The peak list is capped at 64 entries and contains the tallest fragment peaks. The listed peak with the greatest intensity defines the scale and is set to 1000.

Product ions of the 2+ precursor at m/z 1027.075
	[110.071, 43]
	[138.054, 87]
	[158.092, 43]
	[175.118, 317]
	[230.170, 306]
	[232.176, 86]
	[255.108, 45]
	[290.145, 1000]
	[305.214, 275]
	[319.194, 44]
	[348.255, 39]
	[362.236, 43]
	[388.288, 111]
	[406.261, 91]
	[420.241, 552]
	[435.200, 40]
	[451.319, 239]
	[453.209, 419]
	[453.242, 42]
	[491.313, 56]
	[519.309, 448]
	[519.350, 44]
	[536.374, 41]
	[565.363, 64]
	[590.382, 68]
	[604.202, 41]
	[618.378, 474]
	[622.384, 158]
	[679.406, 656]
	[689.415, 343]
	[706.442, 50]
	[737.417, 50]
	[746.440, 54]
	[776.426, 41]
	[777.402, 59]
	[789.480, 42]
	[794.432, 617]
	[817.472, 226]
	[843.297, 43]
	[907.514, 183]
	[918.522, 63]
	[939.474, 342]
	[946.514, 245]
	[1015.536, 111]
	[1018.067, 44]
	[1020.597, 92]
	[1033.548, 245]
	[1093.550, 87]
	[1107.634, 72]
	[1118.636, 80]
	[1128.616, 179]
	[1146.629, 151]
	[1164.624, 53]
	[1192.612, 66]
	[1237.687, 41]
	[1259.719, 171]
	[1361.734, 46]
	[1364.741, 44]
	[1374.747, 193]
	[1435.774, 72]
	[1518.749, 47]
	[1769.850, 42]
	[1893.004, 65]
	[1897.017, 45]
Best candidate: (tmtpro)-DVVAQESLLDGGNK(tmtpro), confident, 99%
Molecular formula: C76[13C]14H151N19[15N]4O30 | Bond coverage: 13 of 13 | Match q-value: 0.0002 | Species: Mus musculus | Observed mass: 2052.135 Da
Annotated peaks:
  305.214 whole tag
  420.241 b1+
  451.319 y1+
  491.313 a2+
  519.309 b2+
  565.363 y2+
  590.382 a3+
  618.378 b3+
  622.384 y3+
  679.406 y4+
  689.415 b4+
  776.426 y5-H2O+
  777.402 y5-NH3+
  789.480 a5+
  794.432 y5+
  817.472 b5+
  907.514 y6+
  918.522 a6+
  946.514 b6+
  1015.536 b7-H2O+
  1018.067 p-H2O++
  1020.597 y7+
  1033.548 b7+
  1107.634 y8+
  1118.636 a8+
  1128.616 b8-H2O+
  1146.629 b8+
  1259.719 b9+
  1364.741 y10+
  1374.747 b10+
  1435.774 y11+

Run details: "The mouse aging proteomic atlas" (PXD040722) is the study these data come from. The analysed material came from Mus musculus. Recorded for this sample: strain: C57BL/6J; genotype: wild type; mixed in run: ages 6, 15, 24 and 30 months. enzyme=trypsin. For these measurements the instrument was Orbitrap Fusion Lumos.